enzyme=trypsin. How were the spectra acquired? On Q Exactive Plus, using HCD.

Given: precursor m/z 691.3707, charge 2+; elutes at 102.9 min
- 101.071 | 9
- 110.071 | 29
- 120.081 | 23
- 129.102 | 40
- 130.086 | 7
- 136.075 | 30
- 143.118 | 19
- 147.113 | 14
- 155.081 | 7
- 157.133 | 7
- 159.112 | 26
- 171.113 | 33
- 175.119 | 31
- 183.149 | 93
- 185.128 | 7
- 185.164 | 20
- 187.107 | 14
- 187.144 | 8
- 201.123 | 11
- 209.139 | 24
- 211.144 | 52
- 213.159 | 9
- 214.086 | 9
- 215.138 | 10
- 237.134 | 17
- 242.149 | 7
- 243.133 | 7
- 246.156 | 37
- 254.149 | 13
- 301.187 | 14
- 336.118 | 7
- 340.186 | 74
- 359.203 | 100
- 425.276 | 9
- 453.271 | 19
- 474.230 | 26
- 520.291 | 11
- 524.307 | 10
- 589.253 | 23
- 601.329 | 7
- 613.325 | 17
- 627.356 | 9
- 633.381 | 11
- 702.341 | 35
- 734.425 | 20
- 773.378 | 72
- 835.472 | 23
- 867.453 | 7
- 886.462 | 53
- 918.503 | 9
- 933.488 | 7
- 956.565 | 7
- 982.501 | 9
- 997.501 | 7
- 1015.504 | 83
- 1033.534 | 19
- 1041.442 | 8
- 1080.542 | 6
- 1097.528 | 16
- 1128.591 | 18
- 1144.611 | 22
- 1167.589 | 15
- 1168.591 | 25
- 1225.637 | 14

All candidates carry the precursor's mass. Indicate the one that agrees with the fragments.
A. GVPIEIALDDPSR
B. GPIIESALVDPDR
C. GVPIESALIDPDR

Result: A, GVPIEIALDDPSR.

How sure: confident
Interpreted peaks: {"y3": 359.203, "y9": 1015.504, "internal PIE": 340.186, "y7": 773.378, "y8": 886.462, "a2": 129.102, "y6": 702.341, "y1": 175.119, "y4": 474.230, "y5": 589.253, "internal PIEI": 453.271, "y10": 1128.591, "y11++": 613.325, "y11": 1225.637, "b3": 254.149, "internal PIEIA": 524.307, "y9-H2O": 997.501}